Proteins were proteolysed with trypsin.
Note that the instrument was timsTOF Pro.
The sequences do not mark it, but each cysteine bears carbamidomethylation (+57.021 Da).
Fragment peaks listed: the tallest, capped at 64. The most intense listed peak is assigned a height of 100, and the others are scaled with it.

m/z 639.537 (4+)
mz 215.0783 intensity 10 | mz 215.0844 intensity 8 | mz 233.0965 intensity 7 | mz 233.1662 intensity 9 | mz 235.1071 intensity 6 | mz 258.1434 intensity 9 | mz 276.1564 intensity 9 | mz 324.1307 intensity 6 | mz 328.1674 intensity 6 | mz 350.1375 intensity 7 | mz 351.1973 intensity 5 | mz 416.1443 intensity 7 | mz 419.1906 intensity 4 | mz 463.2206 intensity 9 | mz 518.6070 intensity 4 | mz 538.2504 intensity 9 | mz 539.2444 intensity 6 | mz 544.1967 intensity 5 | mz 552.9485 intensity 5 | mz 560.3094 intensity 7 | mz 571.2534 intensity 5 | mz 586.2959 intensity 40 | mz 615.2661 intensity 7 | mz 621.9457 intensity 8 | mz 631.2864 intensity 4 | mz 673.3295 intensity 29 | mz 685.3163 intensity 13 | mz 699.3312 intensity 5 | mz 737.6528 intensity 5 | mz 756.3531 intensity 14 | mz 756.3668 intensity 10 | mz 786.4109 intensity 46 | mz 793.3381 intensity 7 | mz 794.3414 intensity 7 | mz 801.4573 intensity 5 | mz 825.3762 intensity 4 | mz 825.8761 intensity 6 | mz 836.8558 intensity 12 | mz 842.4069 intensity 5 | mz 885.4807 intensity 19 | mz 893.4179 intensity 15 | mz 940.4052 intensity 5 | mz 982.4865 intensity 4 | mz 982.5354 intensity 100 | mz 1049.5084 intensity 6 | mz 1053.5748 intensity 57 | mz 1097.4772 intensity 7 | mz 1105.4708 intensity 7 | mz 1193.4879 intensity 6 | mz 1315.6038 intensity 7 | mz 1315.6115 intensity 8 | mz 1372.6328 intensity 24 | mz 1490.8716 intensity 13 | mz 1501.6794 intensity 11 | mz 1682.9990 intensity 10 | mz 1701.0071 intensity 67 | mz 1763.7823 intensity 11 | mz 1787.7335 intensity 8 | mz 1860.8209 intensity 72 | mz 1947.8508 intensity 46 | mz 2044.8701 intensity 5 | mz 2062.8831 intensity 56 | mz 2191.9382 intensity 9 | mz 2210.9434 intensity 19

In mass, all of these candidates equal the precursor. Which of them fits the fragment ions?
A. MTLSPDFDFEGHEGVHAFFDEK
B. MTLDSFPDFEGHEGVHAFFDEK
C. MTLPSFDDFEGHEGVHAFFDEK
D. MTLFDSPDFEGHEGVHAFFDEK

MTLFDSPDFEGHEGVHAFFDEK, listed as D. Ion types: b and y; matched: 12 for A, 13 for B, 12 for C and 15 for D.

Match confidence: confident
Fragment assignments: 276.1564 -> y2 | 538.2504 -> y4 | 685.3163 -> y5 | 756.3531 -> y6 | 893.4179 -> y7 | 1049.5084 -> y9 | 1315.6038 -> y11 | 1372.6328 -> y12 | 1501.6794 -> y13 | 1763.7823 -> y15 | 1860.8209 -> y16 | 1947.8508 -> y17 | 2062.8831 -> y18 | 1105.4708 -> y19++ | 233.0965 -> b2 | 258.1434 -> y2-H2O | 2044.8701 -> y18-H2O | 2191.9382 -> y19-H2O | 215.0844 -> b2-H2O | 328.1674 -> b3-H2O | 324.1307 -> int(EGH) | 350.1375 -> int(FDS) | 463.2206 -> int(LFDS)